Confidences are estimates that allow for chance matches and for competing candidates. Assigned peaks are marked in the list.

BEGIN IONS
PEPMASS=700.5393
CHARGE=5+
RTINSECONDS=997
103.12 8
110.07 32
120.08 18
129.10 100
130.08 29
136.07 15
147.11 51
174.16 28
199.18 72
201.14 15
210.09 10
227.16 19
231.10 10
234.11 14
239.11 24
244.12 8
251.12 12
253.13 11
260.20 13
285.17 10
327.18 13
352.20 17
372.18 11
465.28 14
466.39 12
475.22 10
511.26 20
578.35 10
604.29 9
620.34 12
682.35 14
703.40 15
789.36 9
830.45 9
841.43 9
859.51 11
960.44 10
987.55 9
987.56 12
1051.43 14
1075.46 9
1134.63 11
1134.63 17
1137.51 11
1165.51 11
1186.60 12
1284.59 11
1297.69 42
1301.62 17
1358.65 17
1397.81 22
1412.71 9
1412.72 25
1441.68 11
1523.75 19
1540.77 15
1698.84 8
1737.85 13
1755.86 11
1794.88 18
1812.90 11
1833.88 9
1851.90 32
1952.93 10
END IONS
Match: unknown
Precursor neutral mass: 3497.660 Da

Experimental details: The sample was digested using trypsin.